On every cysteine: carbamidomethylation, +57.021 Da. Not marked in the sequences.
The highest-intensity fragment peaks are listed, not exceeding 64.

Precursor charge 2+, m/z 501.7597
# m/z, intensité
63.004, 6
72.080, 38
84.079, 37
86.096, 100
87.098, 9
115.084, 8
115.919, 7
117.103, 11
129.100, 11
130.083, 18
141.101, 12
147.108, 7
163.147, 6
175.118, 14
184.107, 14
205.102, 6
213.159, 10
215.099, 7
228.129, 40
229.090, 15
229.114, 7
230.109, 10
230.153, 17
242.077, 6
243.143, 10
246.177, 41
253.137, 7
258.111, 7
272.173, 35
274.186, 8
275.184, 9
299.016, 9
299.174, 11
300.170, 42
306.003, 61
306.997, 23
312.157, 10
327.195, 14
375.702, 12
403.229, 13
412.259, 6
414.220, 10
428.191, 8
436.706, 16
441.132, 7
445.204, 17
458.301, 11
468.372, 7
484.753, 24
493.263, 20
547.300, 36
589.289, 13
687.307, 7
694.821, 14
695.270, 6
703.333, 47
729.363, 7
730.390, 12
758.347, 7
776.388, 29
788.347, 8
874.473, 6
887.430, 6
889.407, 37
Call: IWNNNDVK 90%
PTMs: none
Monoisotopic mass: 1001.4930 Da
Neutral mass: 1001.505 Da
Order not fixed by the main ion series: N4-D6, V7-K8
Explained peaks:
| m/z | ion |
|---|---|
| 72.08 | V immonium |
| 84.08 | K-NH3 immonium |
| 86.10 | L/I immonium |
| 87.10 | L/I immonium iso1 |
| 129.10 | y1-H2O |
| 130.08 | y1-NH3 |
| 246.18 | y2 |
| 272.17 | a2 |
| 300.17 | b2 |
| 414.22 | b3 |
| 436.71 | y7-NH3++ |
| 445.20 | y7++ |
| 589.29 | y5 |
| 703.33 | y6 |
| 889.41 | y7 |

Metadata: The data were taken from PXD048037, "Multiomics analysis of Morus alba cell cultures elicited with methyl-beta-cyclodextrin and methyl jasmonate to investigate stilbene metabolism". Organism: Morus alba. The sample: material: suspension culture cells; extract: total protein, phenol extraction, tryptic digest. Proteolysis: trypsin. Setup: 6550 iFunnel Q-TOF LC/MS, CID.